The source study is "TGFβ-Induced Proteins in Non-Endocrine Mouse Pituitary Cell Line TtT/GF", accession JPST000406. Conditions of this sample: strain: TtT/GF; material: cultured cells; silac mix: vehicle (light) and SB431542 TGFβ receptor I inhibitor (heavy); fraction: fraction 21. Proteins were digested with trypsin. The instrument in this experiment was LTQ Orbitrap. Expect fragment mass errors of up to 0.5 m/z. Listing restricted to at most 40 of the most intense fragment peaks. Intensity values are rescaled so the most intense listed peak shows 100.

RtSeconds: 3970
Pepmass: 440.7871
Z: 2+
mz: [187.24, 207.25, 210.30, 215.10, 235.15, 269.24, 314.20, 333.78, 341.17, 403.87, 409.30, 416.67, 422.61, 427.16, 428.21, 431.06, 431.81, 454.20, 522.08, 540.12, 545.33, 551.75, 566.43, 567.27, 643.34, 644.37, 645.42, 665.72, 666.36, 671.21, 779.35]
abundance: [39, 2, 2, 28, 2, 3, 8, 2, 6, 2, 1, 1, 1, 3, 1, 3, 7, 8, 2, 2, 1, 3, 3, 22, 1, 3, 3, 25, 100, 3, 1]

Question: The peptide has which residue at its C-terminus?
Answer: That is lysine (K).

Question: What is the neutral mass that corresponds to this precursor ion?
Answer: 879.560 Da, the result of (m/z minus 1.00728) times 2.

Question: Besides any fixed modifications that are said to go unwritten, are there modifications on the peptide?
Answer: Yes, the peptide carries a heavy SILAC label on K8.

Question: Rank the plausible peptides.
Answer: TLVLLMGK[+6.0201] - almost certain

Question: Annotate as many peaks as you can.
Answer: a2 at 187.24; b2 at 215.10; b3 at 314.20; y3 at 341.17; b4 at 427.16; b4 isotope at 428.21; prec-H2O++ at 431.81; y4 at 454.20; y5 at 567.27; y6 at 666.36; b6 at 671.21

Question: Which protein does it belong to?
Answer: Profilin-1 (Pfn1, P62962), residues 109 to 116.

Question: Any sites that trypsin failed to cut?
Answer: None were missed.

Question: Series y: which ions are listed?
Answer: y3, y4, y5 and y6.